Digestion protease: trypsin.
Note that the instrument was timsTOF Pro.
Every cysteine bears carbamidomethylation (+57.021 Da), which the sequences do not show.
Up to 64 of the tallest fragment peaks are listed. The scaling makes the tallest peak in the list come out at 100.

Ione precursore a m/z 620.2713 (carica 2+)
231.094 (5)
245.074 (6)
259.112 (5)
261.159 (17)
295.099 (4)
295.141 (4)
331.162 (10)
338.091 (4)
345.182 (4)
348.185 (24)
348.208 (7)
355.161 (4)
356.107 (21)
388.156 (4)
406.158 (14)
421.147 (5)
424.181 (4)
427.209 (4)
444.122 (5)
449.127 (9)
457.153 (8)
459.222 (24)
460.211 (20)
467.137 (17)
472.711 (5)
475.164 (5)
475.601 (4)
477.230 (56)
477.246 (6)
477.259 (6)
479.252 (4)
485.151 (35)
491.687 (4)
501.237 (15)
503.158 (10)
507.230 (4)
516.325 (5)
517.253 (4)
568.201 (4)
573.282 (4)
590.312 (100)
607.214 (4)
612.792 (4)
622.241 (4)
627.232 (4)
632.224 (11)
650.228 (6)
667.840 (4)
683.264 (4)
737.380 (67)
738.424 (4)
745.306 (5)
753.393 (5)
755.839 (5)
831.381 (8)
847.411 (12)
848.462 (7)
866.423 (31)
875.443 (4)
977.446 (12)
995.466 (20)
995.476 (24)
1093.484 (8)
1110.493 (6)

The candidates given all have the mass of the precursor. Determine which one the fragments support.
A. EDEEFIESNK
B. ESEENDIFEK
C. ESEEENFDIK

A

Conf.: secure, 99%
Annotated peaks:
b2	245.074
int. FI	261.159
y3-17	331.162
y3	348.185
b3-18	356.107
int. EEF	406.158
y4-18	459.222
a4	475.164
y4	477.230
b4-18	485.151
b4	503.158
y5-17	573.282
y5	590.312
b5-18	632.224
b5	650.228
y6	737.380
b6-18	745.306
y7	866.423
y8-18	977.446
y8	995.466
y9	1110.493